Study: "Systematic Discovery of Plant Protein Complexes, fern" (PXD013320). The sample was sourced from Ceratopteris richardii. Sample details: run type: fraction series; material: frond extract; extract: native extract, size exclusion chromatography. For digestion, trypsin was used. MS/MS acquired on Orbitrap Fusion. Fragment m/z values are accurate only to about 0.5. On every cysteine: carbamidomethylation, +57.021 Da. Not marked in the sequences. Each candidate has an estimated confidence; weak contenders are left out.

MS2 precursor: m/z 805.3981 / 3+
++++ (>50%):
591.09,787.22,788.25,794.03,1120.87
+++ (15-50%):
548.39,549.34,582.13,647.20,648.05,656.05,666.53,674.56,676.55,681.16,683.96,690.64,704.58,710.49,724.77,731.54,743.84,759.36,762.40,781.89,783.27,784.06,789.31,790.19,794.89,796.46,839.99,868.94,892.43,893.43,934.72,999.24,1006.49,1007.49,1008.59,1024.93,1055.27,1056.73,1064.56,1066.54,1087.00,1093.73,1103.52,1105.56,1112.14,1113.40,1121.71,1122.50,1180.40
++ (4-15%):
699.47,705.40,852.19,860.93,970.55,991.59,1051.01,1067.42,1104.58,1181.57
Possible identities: {"EVLQAMHADANLDNSEQFLLR": 0.99}
Chemical formula: C103H164N30O35S; Monoisotopic mass: 2413.1696 Da; Precursor error: +1.2 ppm; Intensity explained: 24%; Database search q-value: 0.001; From protein: glycerol kinase (KP509_38G065200, A0A8T2Q4K6); Measured neutral mass: 2413.172 Da
Interpreted peaks: [(548.39, "y4+"), (676.55, "y5+"), (892.43, "y7+"), (1006.49, "y8+"), (710.49, "y12++"), (1093.73, "y19++"), (1066.54, "b10+"), (591.09, "b11++"), (647.20, "b12++"), (1120.87, "b20++"), (893.43, "y7+ iso1"), (1067.42, "b10+ iso1")]